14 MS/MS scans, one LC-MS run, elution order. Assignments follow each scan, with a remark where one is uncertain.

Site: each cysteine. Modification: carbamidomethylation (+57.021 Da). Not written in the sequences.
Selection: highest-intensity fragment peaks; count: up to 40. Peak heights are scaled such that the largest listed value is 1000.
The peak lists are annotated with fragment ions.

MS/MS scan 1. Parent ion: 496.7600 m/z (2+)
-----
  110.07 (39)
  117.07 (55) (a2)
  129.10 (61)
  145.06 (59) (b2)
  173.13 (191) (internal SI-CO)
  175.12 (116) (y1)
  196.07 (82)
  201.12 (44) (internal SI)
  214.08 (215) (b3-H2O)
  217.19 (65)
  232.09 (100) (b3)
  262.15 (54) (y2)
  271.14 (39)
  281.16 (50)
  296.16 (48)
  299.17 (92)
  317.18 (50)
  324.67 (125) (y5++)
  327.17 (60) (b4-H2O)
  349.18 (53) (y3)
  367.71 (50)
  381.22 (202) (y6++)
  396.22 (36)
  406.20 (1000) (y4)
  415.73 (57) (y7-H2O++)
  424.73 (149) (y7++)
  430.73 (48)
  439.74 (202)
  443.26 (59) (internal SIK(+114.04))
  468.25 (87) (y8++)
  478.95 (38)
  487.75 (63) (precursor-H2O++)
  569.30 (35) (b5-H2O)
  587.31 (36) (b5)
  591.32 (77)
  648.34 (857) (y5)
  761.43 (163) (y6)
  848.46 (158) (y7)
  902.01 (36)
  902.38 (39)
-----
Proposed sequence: GSSIK(+114.04)GSSR
ID confidence: 0.99
Competing matches: nothing close

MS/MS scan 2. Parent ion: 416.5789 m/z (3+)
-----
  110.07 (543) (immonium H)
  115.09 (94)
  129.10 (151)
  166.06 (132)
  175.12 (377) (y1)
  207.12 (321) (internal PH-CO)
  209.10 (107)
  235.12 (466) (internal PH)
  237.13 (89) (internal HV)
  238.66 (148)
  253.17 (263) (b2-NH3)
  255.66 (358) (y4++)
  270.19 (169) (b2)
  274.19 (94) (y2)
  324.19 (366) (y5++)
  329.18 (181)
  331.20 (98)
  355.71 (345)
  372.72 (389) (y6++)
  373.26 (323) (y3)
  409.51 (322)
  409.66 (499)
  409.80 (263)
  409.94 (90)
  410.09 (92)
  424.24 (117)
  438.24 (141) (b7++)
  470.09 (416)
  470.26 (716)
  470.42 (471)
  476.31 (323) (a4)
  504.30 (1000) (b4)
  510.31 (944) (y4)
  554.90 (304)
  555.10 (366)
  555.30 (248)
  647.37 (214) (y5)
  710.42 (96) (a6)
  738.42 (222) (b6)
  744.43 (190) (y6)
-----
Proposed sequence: IRPHPHHVVR
ID confidence: 0.99
Competing matches: nothing close

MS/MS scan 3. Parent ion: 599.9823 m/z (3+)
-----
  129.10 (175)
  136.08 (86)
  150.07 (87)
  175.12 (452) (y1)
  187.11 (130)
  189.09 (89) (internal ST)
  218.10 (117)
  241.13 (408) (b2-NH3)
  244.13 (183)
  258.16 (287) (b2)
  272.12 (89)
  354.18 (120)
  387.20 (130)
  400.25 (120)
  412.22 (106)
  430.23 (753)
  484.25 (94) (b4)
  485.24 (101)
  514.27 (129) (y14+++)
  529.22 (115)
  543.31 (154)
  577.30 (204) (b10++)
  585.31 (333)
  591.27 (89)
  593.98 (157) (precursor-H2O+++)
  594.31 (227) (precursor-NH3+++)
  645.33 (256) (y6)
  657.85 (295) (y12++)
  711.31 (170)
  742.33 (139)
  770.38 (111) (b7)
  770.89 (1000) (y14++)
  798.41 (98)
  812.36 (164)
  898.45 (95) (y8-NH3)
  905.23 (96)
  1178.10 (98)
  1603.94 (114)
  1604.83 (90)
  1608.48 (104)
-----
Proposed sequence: TRPESAQLNRPGQSTR
ID confidence: 0.90
Competing matches: nothing close

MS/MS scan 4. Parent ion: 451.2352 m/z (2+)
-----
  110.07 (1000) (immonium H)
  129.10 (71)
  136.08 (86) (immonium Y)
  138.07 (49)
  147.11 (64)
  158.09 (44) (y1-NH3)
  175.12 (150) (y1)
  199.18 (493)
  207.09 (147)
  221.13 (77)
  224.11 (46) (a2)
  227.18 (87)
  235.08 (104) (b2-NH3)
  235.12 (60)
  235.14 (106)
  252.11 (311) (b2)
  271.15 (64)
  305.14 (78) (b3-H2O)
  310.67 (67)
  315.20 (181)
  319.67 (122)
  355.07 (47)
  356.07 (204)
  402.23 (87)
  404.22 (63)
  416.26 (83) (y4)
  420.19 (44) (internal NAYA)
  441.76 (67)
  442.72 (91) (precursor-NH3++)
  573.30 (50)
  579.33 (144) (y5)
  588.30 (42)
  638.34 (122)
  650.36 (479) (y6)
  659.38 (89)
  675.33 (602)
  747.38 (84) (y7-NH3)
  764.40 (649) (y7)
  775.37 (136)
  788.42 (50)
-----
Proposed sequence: HNAYAIGR
ID confidence: 0.99
Competing matches: nothing close
Likely also present: LISGESPAK [z=2] - y1 at 147.11, b2 at 227.18, y3 at 315.20, y4 at 402.23, y6 at 588.30, y7 at 675.33, y8 at 788.42

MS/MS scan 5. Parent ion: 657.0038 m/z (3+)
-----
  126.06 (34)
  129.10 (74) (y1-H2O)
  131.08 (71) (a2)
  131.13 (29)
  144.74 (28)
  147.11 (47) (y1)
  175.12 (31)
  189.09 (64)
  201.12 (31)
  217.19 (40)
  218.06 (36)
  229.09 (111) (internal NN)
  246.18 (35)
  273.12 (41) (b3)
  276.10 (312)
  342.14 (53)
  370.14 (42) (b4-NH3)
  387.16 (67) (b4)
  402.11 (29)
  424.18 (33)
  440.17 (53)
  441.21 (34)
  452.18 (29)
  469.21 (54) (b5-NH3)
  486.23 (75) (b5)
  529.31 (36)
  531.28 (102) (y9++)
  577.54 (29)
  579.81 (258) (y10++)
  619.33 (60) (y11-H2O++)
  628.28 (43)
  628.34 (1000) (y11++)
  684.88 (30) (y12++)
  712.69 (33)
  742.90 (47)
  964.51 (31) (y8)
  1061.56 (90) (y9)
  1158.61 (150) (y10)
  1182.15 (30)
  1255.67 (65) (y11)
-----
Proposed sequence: SANNVDLPPPSGSSEK(+114.04)KK
ID confidence: 0.60
Competing matches: SANNVDLPPPSGSSEKK(+114.04)K, probability 0.35
The doubt is over which residue is modified.

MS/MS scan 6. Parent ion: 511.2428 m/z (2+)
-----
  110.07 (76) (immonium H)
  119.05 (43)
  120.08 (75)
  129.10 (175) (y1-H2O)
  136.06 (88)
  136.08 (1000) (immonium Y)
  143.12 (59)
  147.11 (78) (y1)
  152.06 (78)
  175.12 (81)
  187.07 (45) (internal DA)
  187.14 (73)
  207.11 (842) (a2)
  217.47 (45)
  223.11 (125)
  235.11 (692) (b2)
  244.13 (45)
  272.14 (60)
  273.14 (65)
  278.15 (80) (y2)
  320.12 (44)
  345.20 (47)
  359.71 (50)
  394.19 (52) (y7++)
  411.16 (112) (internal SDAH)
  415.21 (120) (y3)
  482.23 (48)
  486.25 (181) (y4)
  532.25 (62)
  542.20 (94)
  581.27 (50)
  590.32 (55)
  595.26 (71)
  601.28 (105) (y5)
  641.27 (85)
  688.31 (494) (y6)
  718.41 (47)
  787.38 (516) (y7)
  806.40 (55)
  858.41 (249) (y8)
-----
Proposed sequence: YAVSDAHMK
ID confidence: 0.99
Competing matches: nothing close

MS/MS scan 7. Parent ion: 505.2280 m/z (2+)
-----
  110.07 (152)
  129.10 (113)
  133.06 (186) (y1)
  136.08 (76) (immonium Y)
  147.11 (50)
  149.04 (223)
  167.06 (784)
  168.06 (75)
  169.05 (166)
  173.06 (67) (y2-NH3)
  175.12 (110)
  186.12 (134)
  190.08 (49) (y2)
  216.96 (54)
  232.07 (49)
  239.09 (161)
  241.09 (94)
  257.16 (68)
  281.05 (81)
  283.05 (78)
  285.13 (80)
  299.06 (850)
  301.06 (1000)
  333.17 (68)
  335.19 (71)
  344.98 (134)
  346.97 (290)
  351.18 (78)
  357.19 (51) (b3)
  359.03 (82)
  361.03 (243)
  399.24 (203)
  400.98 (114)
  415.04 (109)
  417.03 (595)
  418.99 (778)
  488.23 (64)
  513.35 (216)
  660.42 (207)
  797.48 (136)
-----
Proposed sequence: GGK(+114.04)GWYGGN
ID confidence: 0.90
Competing matches: nothing close
Likely also present: NVHFPLRK [z=2] - y1 at 147.11, b3 at 351.18, y4 at 513.35, y5 at 660.42, y6 at 797.48

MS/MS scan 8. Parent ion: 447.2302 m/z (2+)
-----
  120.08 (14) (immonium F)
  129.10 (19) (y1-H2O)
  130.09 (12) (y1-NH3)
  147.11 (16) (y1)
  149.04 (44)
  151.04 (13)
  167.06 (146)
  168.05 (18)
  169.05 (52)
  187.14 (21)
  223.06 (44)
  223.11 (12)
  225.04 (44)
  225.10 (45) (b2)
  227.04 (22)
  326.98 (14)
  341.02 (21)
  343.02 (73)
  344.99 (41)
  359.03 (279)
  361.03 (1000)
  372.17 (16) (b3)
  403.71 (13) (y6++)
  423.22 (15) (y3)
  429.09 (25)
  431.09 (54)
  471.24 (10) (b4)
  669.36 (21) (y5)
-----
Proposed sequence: SHFVFEK
ID confidence: 0.90
Competing matches: nothing close

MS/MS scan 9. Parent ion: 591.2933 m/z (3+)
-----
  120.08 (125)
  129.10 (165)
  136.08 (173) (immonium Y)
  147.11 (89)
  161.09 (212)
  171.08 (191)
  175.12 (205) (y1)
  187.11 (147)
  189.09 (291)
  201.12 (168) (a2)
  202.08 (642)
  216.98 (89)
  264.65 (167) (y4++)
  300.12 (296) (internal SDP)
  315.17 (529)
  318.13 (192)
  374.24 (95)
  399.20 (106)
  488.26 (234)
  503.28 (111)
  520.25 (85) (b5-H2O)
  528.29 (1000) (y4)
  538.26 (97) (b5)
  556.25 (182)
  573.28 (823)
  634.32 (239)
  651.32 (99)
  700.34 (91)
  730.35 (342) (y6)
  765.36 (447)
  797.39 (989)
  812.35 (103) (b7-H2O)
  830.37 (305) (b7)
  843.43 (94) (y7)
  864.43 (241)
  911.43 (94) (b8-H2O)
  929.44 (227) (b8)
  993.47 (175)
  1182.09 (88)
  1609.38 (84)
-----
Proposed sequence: EVTHAYEVLSDPQQR
ID confidence: 0.90
Competing matches: nothing close
Likely also present: TSEVMMENLK [z=2] - y1 at 147.11, b2 at 189.09, b3 at 318.13, y3 at 374.24, y4 at 503.28, y5 at 634.32, y6 at 765.36, y7 at 864.43, y8 at 993.47

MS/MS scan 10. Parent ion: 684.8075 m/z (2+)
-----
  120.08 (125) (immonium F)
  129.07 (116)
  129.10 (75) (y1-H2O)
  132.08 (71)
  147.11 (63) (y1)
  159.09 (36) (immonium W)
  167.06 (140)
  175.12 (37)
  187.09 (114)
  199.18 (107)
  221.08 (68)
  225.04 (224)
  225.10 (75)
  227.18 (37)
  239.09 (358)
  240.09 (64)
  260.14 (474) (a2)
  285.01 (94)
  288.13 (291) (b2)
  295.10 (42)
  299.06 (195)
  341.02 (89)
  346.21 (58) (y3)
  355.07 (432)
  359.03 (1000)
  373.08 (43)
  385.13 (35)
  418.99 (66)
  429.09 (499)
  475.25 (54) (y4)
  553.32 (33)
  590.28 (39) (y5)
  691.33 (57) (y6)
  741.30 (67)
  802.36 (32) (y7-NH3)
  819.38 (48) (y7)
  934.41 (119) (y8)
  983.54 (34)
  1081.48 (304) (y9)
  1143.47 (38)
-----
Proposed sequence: TWFDQTDEAQK
ID confidence: 0.99
Competing matches: nothing close

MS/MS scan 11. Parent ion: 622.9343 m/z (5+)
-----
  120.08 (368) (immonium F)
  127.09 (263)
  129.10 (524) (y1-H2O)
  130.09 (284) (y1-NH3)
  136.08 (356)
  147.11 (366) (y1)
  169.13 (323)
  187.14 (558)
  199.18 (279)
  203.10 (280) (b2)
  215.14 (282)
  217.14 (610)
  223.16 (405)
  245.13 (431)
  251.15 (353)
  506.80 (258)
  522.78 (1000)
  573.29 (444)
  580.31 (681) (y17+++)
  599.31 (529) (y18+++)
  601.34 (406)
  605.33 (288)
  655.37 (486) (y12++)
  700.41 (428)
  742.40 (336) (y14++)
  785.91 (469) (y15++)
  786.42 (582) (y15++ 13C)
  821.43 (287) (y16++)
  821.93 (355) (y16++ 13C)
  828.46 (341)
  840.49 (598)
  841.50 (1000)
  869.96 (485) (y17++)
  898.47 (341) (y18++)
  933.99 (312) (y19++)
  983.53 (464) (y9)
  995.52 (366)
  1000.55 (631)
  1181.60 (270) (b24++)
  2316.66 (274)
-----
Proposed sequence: TTAKEPTLTLSTAGPASSSPTKPHAPSVFTK
ID confidence: 0.90
Competing matches: nothing close

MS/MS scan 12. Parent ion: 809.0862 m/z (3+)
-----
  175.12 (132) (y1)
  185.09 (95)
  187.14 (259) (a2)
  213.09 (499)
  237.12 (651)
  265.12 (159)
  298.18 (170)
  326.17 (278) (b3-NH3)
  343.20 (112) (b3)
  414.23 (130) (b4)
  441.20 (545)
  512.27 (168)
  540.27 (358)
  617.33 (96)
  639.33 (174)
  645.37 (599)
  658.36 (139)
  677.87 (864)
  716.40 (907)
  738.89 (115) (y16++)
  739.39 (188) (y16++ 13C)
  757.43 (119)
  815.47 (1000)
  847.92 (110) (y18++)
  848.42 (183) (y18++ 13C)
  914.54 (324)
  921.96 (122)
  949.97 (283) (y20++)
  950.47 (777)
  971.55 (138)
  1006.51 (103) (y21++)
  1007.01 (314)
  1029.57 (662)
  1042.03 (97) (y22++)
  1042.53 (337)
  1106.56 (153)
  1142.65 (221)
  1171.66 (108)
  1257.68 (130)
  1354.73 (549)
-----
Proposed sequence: TLQALGFSMPRPPPATSAAGGAGNR
ID confidence: 0.90
Competing matches: nothing close
Likely also present: TYPDIDVVAGNVVTR [z=2] - b2 at 265.12, y6 at 645.37, y7 at 716.40, y8 at 815.47, y9 at 914.54, y10 at 1029.57, y11 at 1142.65, y12 at 1257.68, y13 at 1354.73

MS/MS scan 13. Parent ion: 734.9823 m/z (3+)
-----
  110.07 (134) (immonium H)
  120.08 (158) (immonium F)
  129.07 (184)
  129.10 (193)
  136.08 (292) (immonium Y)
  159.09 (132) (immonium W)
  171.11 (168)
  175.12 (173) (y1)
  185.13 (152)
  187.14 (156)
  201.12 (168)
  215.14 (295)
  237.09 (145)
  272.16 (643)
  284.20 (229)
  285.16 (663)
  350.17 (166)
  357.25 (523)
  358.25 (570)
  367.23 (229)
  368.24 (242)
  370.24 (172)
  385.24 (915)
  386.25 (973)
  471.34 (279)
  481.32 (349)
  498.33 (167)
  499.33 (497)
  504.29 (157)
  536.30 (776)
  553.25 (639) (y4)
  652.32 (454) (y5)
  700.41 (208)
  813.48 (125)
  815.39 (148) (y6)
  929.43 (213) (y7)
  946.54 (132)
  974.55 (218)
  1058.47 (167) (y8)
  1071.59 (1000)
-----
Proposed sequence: ECSTSGHSWLENYVFCAR
ID confidence: 0.90
Competing matches: nothing close

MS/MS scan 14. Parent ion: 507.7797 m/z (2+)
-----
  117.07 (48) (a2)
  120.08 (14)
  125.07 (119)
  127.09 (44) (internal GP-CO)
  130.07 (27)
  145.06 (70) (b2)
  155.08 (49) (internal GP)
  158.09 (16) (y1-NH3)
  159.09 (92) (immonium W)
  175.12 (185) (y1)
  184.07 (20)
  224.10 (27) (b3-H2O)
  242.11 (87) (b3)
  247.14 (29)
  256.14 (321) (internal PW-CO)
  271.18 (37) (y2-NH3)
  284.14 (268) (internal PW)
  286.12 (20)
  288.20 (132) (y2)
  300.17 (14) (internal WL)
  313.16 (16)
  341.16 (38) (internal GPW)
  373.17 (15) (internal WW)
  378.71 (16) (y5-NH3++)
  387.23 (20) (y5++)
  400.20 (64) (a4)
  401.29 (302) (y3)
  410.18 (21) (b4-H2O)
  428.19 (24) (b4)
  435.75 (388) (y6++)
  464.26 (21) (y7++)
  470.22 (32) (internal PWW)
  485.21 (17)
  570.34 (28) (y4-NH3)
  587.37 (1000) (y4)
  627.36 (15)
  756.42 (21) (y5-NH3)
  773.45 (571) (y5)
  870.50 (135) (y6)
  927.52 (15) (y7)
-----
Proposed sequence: SGPWWLLR
ID confidence: 0.99
Competing matches: nothing close

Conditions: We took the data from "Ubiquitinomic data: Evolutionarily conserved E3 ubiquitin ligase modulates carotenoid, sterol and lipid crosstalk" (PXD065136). Sample: Phaffia rhodozyma. Recorded for this sample: strain: CBS 6938; genotype: wild type; material: cells; time: 12 h culture; extract: K-ε-GG ubiquitin remnant peptide enrichment. Cleavage enzyme: trypsin. Spectra from Q Exactive HF-X, fragmentation method HCD.